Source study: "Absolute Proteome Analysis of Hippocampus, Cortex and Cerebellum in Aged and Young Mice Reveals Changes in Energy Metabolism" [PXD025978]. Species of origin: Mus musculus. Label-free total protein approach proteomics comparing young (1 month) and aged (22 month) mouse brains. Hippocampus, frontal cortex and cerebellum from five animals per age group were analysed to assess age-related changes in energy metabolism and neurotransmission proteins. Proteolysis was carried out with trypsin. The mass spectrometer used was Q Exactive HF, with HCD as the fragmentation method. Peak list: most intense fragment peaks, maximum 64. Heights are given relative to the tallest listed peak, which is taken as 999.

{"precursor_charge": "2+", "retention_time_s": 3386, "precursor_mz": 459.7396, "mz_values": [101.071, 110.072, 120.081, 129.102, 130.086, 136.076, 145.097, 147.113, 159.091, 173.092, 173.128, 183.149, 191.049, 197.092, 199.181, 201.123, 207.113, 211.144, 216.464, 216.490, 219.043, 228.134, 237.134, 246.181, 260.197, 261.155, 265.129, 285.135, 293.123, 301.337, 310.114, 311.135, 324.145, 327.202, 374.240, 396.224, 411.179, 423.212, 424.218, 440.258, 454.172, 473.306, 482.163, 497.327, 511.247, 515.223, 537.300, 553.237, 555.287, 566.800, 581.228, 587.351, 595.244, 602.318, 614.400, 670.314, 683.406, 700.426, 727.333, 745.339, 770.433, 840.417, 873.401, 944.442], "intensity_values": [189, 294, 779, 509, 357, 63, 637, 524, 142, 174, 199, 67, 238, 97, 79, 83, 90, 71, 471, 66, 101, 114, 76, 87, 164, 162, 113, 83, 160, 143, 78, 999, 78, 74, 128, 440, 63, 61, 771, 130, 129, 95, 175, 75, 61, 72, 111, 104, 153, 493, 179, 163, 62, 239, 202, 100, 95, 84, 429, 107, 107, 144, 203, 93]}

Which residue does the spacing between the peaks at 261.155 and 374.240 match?
The distance between the peaks is 113.085, which fits the residue mass of leucine or isoleucine (L/I), 113.084.

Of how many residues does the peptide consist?
A total of 8 residues.

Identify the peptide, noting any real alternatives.
DCLNVLNK [0.99]

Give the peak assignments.
147.113 → y1
129.102 → y1-H2O
130.086 → y1-NH3
191.049 → a2
587.351 → y5
261.155 → y2
374.240 → y3
219.043 → b2
683.406 → y6-NH3
473.306 → y4

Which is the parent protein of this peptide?
Prefoldin subunit 5 (Pfdn5, Q9WU28), residues 48 to 55.

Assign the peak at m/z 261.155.
m/z 261.155, ion y2, the last 2 residues (NK), charge 1+.

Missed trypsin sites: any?
It has none.